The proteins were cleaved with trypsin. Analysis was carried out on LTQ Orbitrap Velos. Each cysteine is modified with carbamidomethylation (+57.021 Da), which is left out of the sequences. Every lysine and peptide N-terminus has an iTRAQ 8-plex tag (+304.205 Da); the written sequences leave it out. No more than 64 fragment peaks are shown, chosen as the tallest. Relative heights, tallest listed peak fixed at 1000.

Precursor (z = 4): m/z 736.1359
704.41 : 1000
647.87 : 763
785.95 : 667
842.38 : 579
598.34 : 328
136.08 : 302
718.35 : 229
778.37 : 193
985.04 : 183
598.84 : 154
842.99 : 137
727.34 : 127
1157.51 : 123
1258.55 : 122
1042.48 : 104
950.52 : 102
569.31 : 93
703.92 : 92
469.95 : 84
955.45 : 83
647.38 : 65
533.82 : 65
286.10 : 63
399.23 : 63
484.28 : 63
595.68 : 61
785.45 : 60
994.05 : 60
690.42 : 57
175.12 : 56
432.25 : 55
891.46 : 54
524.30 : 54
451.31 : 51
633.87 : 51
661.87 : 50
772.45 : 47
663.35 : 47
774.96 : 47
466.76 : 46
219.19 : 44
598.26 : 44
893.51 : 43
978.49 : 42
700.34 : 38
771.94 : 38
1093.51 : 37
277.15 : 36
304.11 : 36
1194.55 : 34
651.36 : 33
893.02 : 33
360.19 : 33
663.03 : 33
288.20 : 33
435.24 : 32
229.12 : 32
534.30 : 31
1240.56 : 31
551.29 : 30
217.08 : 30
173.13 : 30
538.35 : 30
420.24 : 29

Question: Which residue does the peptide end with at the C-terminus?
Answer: That is arginine (R).

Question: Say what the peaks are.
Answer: 175.12 = y1, 288.20 = y2, 435.24 = y3, 727.34 = y5, 842.38 = y6, 955.45 = y7, 1042.48 = y8, 1157.51 = y9, 1258.55 = y10, 420.24 = b1, 484.28 = b3++, 533.82 = b4++, 598.34 = b5++, 647.87 = b6++, 704.41 = b7++, 785.95 = b8++, 893.02 = b10++, 950.52 = b11++, 994.05 = b12++, 778.37 = y6-CH4SO, 1093.51 = y9-CH4SO, 1194.55 = y10-CH4SO, 1240.56 = y10-H2O, 985.04 = b12-H2O++, 217.08 = internal TD, 229.12 = internal VE, 277.15 = internal IY, 286.10 = internal TDS-H2O, 304.11 = internal TDS, 136.08 = imm. Y

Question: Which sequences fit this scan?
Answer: DKDVEVIYLTDSIDEYM(+15.99)LR
Match confidence: secure, 99%

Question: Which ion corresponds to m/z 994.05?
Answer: That's b12++ at m/z 994.05, in other words the first 12 residues (DKDVEVIYLTDS), charge 2+.

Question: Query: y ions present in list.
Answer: y1, y2, y3, y5, y6, y7, y8, y9 and y10.

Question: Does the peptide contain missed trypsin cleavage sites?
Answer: The number of missed sites is 1: after K2.